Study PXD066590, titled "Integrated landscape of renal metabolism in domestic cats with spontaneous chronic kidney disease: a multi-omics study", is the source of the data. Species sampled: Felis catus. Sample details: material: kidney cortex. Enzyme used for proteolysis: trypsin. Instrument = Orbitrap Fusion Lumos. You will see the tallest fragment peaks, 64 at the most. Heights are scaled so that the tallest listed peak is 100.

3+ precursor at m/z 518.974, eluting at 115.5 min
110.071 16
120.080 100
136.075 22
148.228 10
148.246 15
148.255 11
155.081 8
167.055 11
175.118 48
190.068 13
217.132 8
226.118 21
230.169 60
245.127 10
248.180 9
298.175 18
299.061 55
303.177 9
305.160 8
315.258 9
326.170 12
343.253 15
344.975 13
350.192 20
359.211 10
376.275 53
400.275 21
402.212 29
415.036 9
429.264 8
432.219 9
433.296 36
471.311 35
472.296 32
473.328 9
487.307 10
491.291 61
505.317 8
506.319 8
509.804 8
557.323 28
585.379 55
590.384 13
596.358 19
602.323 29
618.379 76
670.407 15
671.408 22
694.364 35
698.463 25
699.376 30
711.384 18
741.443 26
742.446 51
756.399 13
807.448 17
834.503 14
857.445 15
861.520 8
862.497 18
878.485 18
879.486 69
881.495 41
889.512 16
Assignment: (tmt)-ELLLTGPGLEQR
Probability correct: 99%
Close rivals: none found
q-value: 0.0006
From protein: B3/B4 tRNA-binding domain-containing protein (LRRC47, A0ABI8AMI9)
Residues: 26-37
Neutral mass: 1553.900 Da
Order not shown by the fragments: G8-L9
Peak annotations:
175.118 y1
303.177 y2
432.219 y3
602.323 y5
699.376 y6
350.192 y6²⁺
756.399 y7
857.445 y8
359.211 b1
472.296 b2
585.379 b3
698.463 b4
230.169 cleaved tag
Further peaks fit a co-eluting peptide: (tmt)-LGAFPFR, 2+, precursor 518.81. Ions: b2 400.275, b3 471.311, b4 618.379, y6 694.364, b6 862.497